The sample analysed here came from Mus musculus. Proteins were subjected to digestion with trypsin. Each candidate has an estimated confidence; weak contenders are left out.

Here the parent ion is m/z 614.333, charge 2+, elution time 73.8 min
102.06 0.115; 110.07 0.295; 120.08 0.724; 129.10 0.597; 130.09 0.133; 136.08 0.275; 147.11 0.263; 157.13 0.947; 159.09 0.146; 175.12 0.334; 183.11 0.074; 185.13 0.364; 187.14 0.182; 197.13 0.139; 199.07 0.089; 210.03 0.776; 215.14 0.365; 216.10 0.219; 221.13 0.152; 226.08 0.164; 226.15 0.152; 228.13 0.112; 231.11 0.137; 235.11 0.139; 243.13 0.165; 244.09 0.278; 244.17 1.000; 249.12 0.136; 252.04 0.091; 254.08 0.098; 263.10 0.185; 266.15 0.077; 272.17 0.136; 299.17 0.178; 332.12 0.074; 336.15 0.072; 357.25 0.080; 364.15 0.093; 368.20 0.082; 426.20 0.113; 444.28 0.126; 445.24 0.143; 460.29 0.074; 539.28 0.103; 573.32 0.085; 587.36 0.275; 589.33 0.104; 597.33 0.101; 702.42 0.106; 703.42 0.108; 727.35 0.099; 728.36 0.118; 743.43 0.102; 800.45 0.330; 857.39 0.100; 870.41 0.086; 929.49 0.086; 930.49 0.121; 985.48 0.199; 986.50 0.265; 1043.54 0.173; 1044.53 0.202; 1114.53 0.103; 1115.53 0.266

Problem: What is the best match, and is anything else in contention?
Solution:
1. ALNEGGLQ[Deamidated]SIPK - 99%

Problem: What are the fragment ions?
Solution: y_2 at 244.17 | a_2 at 157.13 | y_1-H2O at 129.10 | b_2 at 185.13 | y_8 at 800.45 | int(EGG) at 244.09 | y_1 at 147.11 | y_10 M+1 at 1044.53 | b_3 at 299.17 | y_10 at 1043.54 | int(EGG-H2O) at 226.08 | y_2-H2O at 226.15 | y_1-NH3 at 130.09 | y_4 at 444.28 | immonium E at 102.06 | int(GGL) at 228.13 | y_7 at 743.43 | y_9 at 929.49 | y_5 at 573.32 | y_3 at 357.25

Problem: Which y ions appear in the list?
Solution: y1, y2, y3, y4, y5, y7, y8, y9 and y10.

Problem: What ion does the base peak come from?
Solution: m/z 244.17 is labelled y_2, which refers to the last 2 residues (PK), charge 1+.

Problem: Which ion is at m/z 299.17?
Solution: Peak m/z 299.17 -> b_3: the first 3 residues (ALN), charge 1+.